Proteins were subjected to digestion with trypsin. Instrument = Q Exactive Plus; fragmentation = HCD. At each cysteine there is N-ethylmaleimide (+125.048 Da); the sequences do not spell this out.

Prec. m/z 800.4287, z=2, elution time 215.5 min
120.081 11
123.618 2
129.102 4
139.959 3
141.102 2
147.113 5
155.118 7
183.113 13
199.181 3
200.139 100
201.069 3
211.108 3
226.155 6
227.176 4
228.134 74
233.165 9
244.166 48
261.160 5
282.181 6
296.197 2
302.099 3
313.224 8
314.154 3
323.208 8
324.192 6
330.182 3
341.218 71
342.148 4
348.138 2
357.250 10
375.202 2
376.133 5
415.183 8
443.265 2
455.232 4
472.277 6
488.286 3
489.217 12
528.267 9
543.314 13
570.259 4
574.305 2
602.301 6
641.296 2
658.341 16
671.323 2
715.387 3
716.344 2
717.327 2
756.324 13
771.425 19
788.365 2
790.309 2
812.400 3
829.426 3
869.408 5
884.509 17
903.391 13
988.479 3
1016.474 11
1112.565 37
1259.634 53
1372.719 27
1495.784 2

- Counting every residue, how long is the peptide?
  It contains 13 residues.

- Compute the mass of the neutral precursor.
  Multiplying (m/z − 1.00728) by 2 gives a neutral mass of 1598.843 Da.

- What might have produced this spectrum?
  NLLFCLIDADIPK - secure

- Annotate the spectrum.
  a2+: 200.14
b2+: 228.13
b3+: 341.22
y10+: 1259.63
y2+: 244.17
y9+: 1112.57
y11+: 1372.72
y7+: 771.43
y8+: 884.51
y6+: 658.34
y5+: 543.31
int LFC: 489.22
Imm-F: 120.08
y3+: 357.25
int LF-CO: 233.17
a3+: 313.22
b3-H2O+: 323.21
int IDAD: 415.18
b3-NH3+: 324.19
y2-H2O+: 226.16
int LLFC: 602.30
y4+: 472.28
y1+: 147.11
int FC: 376.13
int LF: 261.16
int CL: 342.15
y1-H2O+: 129.10
int CLID: 570.26
int CLI: 455.23
int LL: 227.18
b4+: 488.29
int CL-CO: 314.15
int LL-CO: 199.18
b2-NH3+: 211.11
b6-NH3+: 812.40
b6+: 829.43
int DAD: 302.10
int FC-CO: 348.14
b5+: 716.34

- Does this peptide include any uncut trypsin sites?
  No missed sites.